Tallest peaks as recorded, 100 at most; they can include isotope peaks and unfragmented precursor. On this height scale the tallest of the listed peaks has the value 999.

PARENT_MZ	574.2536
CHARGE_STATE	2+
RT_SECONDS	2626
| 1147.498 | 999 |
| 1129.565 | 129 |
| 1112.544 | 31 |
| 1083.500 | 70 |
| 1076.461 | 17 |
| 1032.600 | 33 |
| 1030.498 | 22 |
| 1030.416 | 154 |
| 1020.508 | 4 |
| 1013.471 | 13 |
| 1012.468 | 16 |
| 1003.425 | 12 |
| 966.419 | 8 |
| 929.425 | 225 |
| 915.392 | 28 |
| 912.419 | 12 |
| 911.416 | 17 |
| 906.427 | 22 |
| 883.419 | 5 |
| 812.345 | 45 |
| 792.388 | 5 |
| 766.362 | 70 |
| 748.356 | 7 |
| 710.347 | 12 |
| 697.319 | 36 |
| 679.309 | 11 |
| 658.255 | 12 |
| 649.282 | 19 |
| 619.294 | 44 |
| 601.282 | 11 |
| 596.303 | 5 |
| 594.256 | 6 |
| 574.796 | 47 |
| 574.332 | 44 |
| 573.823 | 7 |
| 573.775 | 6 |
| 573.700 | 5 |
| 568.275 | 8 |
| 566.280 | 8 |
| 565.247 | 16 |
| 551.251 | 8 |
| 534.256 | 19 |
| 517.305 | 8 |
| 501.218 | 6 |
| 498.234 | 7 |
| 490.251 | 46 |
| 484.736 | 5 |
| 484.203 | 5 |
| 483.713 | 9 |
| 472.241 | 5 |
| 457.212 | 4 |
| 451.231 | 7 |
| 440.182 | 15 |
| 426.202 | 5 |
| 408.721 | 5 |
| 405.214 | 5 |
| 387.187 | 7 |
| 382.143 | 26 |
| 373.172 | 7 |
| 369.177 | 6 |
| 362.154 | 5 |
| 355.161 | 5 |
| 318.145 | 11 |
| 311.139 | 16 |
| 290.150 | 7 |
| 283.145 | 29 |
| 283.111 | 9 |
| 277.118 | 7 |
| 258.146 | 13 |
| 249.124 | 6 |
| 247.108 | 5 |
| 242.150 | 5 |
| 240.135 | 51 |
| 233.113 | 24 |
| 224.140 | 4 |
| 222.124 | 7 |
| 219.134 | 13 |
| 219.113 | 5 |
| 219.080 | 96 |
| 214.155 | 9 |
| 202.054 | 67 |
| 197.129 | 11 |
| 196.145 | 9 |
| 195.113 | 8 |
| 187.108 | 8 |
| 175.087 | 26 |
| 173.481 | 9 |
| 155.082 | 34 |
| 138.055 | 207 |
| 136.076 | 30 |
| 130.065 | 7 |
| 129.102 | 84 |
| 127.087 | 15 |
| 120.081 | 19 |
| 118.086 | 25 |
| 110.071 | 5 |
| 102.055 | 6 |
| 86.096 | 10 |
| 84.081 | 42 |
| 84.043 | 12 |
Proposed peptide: AM[Oxidation]YFEKEDV
Estimated probability: 99%
Formula: C51H74N10O18S
Explained intensity: 62%
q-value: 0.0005
Species: Homo sapiens
Neutral mass: 1146.493 Da
Order taken from the database: none
Assigned peaks:
ion	m/z
Imm-E-H2O	84.043
Imm-K-NH3	84.081
Imm-E	102.055
y1	118.086
Imm-F	120.081
Imm-Y	136.076
b2-CH4SO	155.082
b2	219.080
y2	233.113
b3-CH4SO	318.145
internal-KED-H2O	355.161
y3	362.154
internal-EKE-H2O	369.177
internal-KED	373.172
b3	382.143
internal-EKE	387.187
internal-FEK	405.214
internal-YFE	440.182
y4-H2O	472.241
y4	490.251
internal-FEKE	534.256
precursor-H2O++	565.247
internal-YFEK	568.275
b5-CH4SO	594.256
y5-H2O	601.282
y5	619.294
b5	658.255
y6-H2O	748.356
y6	766.362
y7-H2O	911.416
y7-H2O 13C	912.419
b7	915.392
y7	929.425
b8-CH4SO	966.419
y8-CH4SO	1012.468
y8-CH4SO 13C	1013.471
b8	1030.416
y8	1076.461
precursor	1147.498

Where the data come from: The sample material stems from Homo sapiens. No protease was added before measurement. Measured on Orbitrap Fusion.